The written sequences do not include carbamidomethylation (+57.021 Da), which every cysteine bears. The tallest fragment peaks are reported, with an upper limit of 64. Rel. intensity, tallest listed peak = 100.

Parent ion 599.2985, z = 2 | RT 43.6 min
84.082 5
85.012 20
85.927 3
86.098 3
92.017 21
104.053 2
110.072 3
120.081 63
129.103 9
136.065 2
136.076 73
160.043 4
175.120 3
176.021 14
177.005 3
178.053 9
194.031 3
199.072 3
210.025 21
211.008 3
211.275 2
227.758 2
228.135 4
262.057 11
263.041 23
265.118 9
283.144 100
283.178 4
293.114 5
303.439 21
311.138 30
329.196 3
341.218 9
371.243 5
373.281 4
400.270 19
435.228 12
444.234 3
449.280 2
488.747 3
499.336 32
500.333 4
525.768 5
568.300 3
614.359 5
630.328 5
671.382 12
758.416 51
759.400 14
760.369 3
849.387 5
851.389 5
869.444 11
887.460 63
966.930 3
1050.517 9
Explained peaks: immonium K-NH3 (84.082), immonium F (120.081), y(1)-H2O (129.103), immonium Y (136.076), internal-YE-CO (265.118), a(2) (283.144), internal-YE (293.114), b(2) (311.138), y(3) (400.270), y(8)-H2O++ (435.228), y(8)++ (444.234), y(4) (499.336), y(9)++ (525.768), y(5) (614.359), y(6) (671.382), y(7) (758.416), y(8)-H2O (869.444), y(8) (887.460), y(9) (1050.517)
Sequence: FYESGDVPRK (99%)
Calculated mass: 1196.5826 Da; Explained intensity: 67%; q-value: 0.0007; Protein: Nucleolar protein 56 (Dvir\GJ22835, B4LXU2); Protein positions: 408-417; Taxon: Drosophila virilis; Observed mass: 1196.582 Da; Residues whose order the peaks leave open: P8-K10

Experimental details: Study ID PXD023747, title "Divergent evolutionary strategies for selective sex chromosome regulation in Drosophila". Origin (species): Drosophila virilis. Conditions of this sample: treatment: FLAG pull-down of MSL2vir-FLAG; extract: anti-FLAG affinity purification, on-bead tryptic digest. Peptides were generated by digestion with trypsin. Fragmentation was carried out by HCD, with Q Exactive HF as the instrument.